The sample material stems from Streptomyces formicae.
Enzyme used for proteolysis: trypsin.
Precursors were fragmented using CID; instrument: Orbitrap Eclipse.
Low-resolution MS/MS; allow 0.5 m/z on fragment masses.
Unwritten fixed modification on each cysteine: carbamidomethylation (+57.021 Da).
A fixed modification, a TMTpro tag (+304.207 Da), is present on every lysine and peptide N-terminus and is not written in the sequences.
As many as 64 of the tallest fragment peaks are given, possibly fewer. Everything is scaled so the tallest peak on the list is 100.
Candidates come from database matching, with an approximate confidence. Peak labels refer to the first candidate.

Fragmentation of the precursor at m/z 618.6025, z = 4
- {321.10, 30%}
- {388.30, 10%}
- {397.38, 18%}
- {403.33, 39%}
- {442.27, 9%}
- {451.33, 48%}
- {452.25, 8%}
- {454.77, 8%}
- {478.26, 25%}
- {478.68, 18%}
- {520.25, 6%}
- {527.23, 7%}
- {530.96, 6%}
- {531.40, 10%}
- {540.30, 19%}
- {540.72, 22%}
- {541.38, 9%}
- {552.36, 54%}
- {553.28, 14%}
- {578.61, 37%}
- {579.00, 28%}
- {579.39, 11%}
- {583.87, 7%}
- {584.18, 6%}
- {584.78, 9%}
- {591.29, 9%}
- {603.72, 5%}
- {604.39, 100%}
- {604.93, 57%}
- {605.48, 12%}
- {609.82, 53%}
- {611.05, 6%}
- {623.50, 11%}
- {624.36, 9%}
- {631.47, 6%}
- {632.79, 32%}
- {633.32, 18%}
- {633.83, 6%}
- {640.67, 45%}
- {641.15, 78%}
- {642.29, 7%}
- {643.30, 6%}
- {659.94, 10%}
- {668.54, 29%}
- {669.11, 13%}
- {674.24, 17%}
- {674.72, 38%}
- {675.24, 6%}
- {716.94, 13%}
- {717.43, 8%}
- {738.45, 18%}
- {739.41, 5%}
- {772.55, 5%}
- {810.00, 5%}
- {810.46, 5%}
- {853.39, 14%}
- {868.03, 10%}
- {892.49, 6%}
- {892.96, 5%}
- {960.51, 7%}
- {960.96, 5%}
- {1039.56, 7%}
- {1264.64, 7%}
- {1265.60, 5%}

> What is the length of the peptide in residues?
14 residues long.

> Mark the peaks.
451.33 is y1 +K | 552.36 is y2 +T | 623.50 is y3 +A | 738.45 is y4 +D | 853.39 is y5 +D | 1039.56 is y6 +W | 520.25 is y6^2 | 584.78 is y8^2 +GA | 1264.64 is y9 +P | 632.79 is y9^2 | 892.49 is y11^2 +SK | 442.27 is b1 +H | 388.30 is b4^2 +VFS | 604.39 is b5^2 +K | 454.77 is b7^3 +PG | 716.94 is b8^2 +A | 478.68 is b8^3 | 810.00 is b9^2 +W | 540.72 is b9^3 | 578.61 is b10^3 +D | 960.51 is b12^2 +DA | 641.15 is b12^3 | 674.72 is b13^3 +T | 452.25 is y1 13C | 553.28 is y2 13C | 739.41 is y4 13C | 1265.60 is y9 13C

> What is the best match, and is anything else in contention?
HVFSKPGAWDDATK
Estimated probability: 99%

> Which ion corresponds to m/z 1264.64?
m/z 1264.64 is assigned as y9, that is, the last 9 residues (PGAWDDATK), charge 1+.

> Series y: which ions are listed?
y1, y2, y3, y4, y5, y6, y8, y9 and y11.

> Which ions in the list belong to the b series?
b1, b4, b5, b7, b8, b9, b10, b12 and b13.

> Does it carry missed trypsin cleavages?
It has none.